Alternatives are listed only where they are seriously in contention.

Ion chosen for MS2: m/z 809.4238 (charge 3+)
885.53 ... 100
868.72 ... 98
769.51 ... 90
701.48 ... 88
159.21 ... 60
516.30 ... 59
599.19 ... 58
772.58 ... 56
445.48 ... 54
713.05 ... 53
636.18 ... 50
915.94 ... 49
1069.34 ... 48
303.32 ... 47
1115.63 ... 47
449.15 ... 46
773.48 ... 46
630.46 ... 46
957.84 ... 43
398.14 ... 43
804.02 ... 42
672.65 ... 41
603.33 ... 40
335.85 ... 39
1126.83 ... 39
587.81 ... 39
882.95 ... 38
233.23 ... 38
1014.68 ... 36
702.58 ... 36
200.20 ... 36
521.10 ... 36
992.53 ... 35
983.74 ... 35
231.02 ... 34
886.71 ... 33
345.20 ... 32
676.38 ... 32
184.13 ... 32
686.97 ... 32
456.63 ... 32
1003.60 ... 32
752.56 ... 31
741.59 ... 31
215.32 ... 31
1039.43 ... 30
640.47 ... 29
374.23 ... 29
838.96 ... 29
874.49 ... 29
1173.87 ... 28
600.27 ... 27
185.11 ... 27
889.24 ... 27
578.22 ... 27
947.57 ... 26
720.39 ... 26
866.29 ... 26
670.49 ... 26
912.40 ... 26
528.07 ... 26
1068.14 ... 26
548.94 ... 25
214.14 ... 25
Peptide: RDEVVAVVGGGSWGTALANAAAAAGR
Confidence: very high, 99%
Runners-up: nothing close
Mods: none; Calculated monoisotopic mass: 2425.2462 Da; Mass error: +1.4 ppm; Matched intensity: 34%; Protein's organism: Methylorubrum extorquens; Residues whose order the peaks leave open: R1-A6, G9-A16, N19-A20, A24-R26
Explained peaks:
159.21  immonium W
303.32  y3
335.85  b6++
374.23  y4
445.48  y5
516.30  y6
548.94  y13-H2O++
670.49  b6
701.48  y8
702.58  y8 isotope
769.51  b7
772.58  y9
868.72  b8
885.53  y10
886.71  y10 isotope
1126.83  b25++ or b12

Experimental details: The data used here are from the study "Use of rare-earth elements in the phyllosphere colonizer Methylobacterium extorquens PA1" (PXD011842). Organism of origin: Methylorubrum extorquens PA1. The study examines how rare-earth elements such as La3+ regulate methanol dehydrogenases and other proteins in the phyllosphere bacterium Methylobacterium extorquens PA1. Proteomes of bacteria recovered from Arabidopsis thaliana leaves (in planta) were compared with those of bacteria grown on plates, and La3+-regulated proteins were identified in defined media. The proteins underwent trypsin digestion. Precursors were fragmented using HCD; instrument: Orbitrap Fusion. Fragments were measured at unit resolution, so match them within 0.5 m/z.